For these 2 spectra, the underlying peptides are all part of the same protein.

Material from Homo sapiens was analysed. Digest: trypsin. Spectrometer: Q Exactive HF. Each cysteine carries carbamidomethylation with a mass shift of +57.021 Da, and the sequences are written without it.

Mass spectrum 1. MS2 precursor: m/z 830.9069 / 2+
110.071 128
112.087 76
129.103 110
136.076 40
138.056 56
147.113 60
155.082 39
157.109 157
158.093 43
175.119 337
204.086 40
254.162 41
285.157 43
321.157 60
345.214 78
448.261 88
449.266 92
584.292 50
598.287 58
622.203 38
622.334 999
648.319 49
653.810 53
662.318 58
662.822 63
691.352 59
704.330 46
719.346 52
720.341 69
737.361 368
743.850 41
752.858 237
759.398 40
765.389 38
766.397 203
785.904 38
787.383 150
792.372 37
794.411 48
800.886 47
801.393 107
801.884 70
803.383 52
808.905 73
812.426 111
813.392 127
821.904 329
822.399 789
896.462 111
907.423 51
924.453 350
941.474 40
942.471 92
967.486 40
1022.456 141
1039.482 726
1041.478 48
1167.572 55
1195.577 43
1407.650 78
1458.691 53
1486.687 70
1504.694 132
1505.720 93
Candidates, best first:
#1 RPPLCYHN(+0.98)GVQYR (confidence 99%)
Peaks accounted for:
- Imm-H, 110.07
- Imm-R-NH3, 112.09
- Imm-Y, 136.08
- y1-H2O, 157.11
- y1-NH3, 158.09
- y1, 175.12
- b2, 254.16
- int(GVQ), 285.16
- y2-NH3, 321.16
- b10^2, 598.29
- y5, 622.33
- b11-NH3^2, 653.81
- b11^2, 662.32
- b11^2 M+1, 662.82
- y11^2, 704.33
- y6-NH3, 720.34
- y6, 737.36
- b12^2, 743.85
- y12^2, 752.86
- precursor-H2O^2, 821.90
- precursor-NH3^2, 822.40
- a7, 896.46
- b7-NH3, 907.42
- b7, 924.45
- b8-NH3, 1022.46
- b8, 1039.48
- a10, 1167.57
- b10, 1195.58
- y11, 1407.65
- a12, 1458.69
- b12, 1486.69
- y12, 1504.69

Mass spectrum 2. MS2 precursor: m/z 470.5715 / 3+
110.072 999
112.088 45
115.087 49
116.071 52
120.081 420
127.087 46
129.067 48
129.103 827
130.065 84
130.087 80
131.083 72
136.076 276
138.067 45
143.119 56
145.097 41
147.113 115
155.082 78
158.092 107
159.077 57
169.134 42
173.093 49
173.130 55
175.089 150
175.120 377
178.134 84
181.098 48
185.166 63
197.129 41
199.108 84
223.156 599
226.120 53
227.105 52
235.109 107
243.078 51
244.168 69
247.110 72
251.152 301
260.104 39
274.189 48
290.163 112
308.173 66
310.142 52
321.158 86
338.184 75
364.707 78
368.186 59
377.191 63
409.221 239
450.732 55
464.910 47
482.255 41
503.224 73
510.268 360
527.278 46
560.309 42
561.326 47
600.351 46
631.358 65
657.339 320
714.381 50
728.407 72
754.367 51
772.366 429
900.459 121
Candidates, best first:
#1 HIGW(+15.99)KDFTAYR (confidence 90%)
Peaks accounted for:
- Imm-H, 110.07
- Imm-R-NH3, 112.09
- Imm-F, 120.08
- Imm-Y, 136.08
- int(TA-CO), 145.10
- int(TA-H2O), 155.08
- y1-NH3, 158.09
- int(TA), 173.09
- y1, 175.12
- a2, 223.16
- int(AY), 235.11
- b2, 251.15
- int(GW(+15.99)), 260.10
- b3-H2O, 290.16
- b3, 308.17
- y2-NH3, 321.16
- y2, 338.18
- b6-H2O^2, 368.19
- b6^2, 377.19
- y3, 409.22
- y7^2, 450.73
- int(GW(+15.99)KD), 503.22
- y4, 510.27
- y5, 657.34
- y6, 772.37
- y7, 900.46

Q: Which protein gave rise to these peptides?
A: Thrombospondin-1 (THBS1, P07996).

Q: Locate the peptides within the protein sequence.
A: RPPLCYHNGVQYR (314-326), HIGWKDFTAYR (1099-1109).

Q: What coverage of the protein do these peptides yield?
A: 24 of 1170 residues, which is 2%.